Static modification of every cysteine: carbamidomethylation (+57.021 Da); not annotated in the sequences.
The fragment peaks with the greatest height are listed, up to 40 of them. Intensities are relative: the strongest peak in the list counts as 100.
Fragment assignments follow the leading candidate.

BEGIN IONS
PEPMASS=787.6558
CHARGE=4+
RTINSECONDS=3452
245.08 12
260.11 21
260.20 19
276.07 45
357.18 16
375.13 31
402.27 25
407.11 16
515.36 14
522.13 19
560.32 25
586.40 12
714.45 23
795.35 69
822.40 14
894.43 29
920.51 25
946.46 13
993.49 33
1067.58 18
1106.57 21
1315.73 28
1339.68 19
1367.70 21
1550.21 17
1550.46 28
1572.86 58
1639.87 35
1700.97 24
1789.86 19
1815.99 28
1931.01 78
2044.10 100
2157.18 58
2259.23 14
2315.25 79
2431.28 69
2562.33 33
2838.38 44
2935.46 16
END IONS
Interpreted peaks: 260.20 is y2 +LK; 402.27 is y4 +AA; 515.36 is y5 +I; 586.40 is y6 +A; 714.45 is y7 +Q; 1315.73 is y12; 1572.86 is y15 +GSI; 1700.97 is y16 +K; 1815.99 is y17 +D; 1931.01 is y18 +D; 2044.10 is y19 +L; 2157.18 is y20 +L; 2315.25 is y22 +GT; 2935.46 is y27; 260.11 is internal-VC; 276.07 is internal-CD; 375.13 is internal-VCD; 407.11 is internal-CDM; 522.13 is internal-CDMD
First choice: LVVCDMDGTLLDDKGSITEENKQAIAALK
Conf.: secure
Molecular formula: C133H227N35O48S2; Calculated mass: 3146.5839 Da; Precursor mass error: +3.2 ppm; Explained intensity: 55%; Bond coverage: 14 of 28; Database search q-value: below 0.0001; Measured neutral mass: 3146.594 Da; Order not fixed by the main ion series: L1-V2, V3-D7, G8-T9, G15-I17, T18-K22, L28-K29
Likely also present: LGADIIVVPEGYDSK, 2+, precursor 788.42. Ions: 357.18 is b4; 795.35 is y7; 894.43 is y8; 993.49 is y9; 1106.57 is y10

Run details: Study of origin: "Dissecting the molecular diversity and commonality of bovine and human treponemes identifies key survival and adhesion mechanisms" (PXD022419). Sample details: organism: Treponema phagedenis; material: cell pellet. Protease: trypsin. The data come from Q Exactive.